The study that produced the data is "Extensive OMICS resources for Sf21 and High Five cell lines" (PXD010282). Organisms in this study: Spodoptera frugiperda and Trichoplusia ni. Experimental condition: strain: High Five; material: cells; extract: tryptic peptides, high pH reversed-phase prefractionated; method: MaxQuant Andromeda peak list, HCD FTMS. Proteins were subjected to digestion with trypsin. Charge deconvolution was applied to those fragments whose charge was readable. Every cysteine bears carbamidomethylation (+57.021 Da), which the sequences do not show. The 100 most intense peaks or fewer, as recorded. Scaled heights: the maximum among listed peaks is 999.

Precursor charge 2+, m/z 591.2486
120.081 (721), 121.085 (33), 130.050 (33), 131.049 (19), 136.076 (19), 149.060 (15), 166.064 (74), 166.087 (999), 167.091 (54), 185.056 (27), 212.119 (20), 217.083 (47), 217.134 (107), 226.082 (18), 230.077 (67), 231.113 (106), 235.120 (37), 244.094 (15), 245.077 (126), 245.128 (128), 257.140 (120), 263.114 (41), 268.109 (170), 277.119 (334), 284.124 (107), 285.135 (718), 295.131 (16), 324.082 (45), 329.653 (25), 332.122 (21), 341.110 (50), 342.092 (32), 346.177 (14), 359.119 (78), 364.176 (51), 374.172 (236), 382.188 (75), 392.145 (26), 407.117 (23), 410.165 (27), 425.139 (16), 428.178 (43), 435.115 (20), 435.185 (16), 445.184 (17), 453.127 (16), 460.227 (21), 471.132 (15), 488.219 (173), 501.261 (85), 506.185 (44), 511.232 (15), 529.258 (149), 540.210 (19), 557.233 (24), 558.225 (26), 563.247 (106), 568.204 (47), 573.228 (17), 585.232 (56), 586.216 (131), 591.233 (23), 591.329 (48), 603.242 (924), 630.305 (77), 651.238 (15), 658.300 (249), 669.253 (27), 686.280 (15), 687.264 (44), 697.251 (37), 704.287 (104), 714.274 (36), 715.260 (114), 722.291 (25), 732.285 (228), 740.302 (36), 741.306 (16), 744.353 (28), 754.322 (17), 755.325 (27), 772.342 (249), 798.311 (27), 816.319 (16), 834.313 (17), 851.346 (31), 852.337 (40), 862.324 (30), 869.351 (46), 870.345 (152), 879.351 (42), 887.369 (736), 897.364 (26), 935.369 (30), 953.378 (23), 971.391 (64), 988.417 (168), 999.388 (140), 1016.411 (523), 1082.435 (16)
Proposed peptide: FHPFENDEF (0.99)
Formula: C56H68N12O17 | Mass error: +0.1 ppm | Share of listed intensity explained: 77% | Cleavages seen: 7 of 8 | Species: Trichoplusia ni | Observed mass: 1180.483 Da
Annotated peaks: 166.087 (y1); 603.242 (int PFEND); 887.369 (b7); 120.081 (immonium F); 285.135 (b2); 1016.411 (b8); 277.119 (y2-18); 772.342 (b6); 658.300 (b5); 374.172 (int PFE); 732.285 (int PFENDE); 988.417 (a8); 870.345 (b7-17); 529.258 (b4); 999.388 (b8-17); 245.128 (int PF); 245.077 (int DE); 257.140 (a2); 217.134 (int PF-28); 501.261 (a4); 359.119 (int END); 630.305 (a5); 382.188 (b3); 230.077 (int ND); 167.091 (y1 iso1); 364.176 (b3-18); 341.110 (int END-18); 217.083 (int DE-28); 869.351 (b7-18); 506.185 (y4-18); 879.351 (y7-18); 235.120 (int HP); 121.085 (immonium F iso1); 392.145 (y3-18); 897.364 (y7); 329.653 (b5^2+); 226.082 (int EN-18); 295.131 (y2); 435.185 (b7-18^2+); 511.232 (int HPFE); 244.094 (int EN)